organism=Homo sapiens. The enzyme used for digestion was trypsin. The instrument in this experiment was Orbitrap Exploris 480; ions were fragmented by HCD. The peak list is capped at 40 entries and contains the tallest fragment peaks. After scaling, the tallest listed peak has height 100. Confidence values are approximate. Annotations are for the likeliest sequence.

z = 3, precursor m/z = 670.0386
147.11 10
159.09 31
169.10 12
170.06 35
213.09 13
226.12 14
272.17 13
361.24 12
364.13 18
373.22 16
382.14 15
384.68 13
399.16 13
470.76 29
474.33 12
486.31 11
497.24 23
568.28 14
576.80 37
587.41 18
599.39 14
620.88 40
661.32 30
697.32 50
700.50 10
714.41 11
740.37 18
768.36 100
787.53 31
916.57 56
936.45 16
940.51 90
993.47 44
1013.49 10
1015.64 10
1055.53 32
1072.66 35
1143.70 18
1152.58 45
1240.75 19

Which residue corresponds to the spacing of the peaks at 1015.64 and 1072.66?
The gap equals 57.02 and corresponds to glycine (G), which has a residue mass of 57.02.

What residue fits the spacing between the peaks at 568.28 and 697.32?
Spacing 129.04 -> glutamate (E), residue mass 129.04.

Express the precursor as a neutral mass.
2007.094 Da, i.e. (m/z − 1.00728) × 3.

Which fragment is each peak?
y1 +K: 147.11
y3 +TI: 361.24
y4 +L: 474.33
y5 +L: 587.41
y6 +I: 700.50
y7 +S: 787.53
y8 +E: 916.57
y9 +V: 1015.64
y10 +G: 1072.66
y11 +A: 1143.70
y12 +P: 1240.75
y12 2+: 620.88
b5: 497.24
b6 +A: 568.28
b7 +E: 697.32
b8 +A: 768.36
b8 2+: 384.68
b10 +PA: 936.45
b11 +G: 993.47
int. AP: 169.10
int. PAG: 226.12

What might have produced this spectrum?
1. RGPGQ(deam)AEAPAGVESILLTIK (probable, 95%)

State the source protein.
Mucin-2 (MUC2, Q02817), residues 80 to 99.